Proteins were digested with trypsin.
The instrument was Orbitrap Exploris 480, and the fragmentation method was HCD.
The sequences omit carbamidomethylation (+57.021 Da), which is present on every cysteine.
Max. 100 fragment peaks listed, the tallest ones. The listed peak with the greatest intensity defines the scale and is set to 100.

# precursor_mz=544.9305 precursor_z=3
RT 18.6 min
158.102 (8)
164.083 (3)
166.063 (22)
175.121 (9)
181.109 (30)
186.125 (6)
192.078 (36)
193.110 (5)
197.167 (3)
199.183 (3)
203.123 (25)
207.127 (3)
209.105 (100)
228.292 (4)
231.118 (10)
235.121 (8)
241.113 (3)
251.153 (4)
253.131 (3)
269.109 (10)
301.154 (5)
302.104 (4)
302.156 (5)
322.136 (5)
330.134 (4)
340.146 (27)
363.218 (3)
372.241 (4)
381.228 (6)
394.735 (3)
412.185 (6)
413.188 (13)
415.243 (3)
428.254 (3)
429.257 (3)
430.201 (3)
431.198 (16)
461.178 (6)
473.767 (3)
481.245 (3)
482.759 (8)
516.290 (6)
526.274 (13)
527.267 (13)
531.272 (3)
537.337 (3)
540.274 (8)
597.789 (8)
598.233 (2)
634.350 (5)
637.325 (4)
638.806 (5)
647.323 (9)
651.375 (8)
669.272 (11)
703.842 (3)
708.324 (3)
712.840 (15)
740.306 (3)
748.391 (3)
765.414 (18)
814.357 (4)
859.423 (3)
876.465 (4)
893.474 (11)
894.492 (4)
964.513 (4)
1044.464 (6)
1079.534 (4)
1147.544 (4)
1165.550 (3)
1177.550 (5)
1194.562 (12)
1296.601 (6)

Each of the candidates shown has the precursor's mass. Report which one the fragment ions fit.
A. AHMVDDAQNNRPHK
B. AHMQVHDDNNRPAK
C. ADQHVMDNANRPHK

Answer: A (AHMVDDAQNNRPHK).

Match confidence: very strong, 99%
Interpreted peaks: y3 (381.228) | y4 (537.337) | y5 (651.375) | y6 (765.414) | y7 (893.474) | y8 (964.513) | y8^2 (482.759) | y9 (1079.534) | y9^2 (540.274) | y10 (1194.562) | y10^2 (597.789) | y11^2 (647.323) | y12^2 (712.840) | b2 (209.105) | b3 (340.146) | b6 (669.272) | b7 (740.306) | y3-H2O (363.218) | y5-NH3 (634.350) | y6-NH3 (748.391) | y9-H2O^2 (531.272) | y10-NH3 (1177.550) | y11-NH3^2 (638.806) | y12-H2O^2 (703.842) | b3-H2O (322.136) | a2 (181.109) | int MV-CO (203.123) | int PH-CO (207.127) | int MV (231.118) | int PH (235.121) | int HM-CO (241.113) | int HM (269.109) | int VDD (330.134)